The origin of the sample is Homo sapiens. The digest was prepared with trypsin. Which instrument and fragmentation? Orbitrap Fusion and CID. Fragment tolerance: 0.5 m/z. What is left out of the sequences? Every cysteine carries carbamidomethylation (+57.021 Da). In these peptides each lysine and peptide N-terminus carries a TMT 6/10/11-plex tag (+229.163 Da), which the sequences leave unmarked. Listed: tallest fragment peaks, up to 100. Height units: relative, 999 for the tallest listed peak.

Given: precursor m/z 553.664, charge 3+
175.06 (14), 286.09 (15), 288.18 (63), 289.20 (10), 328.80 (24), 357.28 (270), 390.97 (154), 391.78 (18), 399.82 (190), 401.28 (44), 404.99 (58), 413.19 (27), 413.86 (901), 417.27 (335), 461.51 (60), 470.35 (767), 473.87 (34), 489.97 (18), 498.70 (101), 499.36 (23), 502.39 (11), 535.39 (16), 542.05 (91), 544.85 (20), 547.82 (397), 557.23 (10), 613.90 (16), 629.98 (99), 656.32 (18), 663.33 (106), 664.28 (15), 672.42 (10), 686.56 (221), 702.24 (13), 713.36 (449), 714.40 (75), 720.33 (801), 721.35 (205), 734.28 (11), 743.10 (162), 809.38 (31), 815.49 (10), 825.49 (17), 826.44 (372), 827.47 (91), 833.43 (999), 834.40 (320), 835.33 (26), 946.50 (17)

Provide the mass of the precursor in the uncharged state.
1657.970 Da, i.e. (m/z − 1.00728) × 3.

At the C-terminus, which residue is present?
The residue is arginine (R).

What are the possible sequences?
#1 IAQNGILGDFIIR (confident)

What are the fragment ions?
- y_7, 833.43
- b_6²⁺, 413.86
- y_6, 720.33
- b_7²⁺, 470.35
- b_5, 713.36
- p-H2O³⁺, 547.82
- b_6, 826.44
- y_7²⁺, 417.27
- y_7 iso1, 834.40
- b_5²⁺, 357.28
- b_11²⁺, 686.56
- y_6 iso1, 721.35
- b_12²⁺, 743.10
- y_5, 663.33
- b_8²⁺, 498.70
- b_10²⁺, 629.98
- b_6 iso1, 827.47
- b_5 iso1, 714.40
- y_2, 288.18
- y_3, 401.28
- y_8²⁺, 473.87
- b_6-NH3, 809.38
- b_4²⁺, 328.80
- b_4, 656.32
- y_8, 946.50
- y_5 iso1, 664.28

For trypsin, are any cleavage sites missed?
None.

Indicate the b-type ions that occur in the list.
b4, b5, b6, b7, b8, b10, b11 and b12.

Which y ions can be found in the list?
y2, y3, y5, y6, y7 and y8.

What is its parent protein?
Inter-alpha-trypsin inhibitor heavy chain H5 (ITIH5, Q86UX2), residues 249 to 261.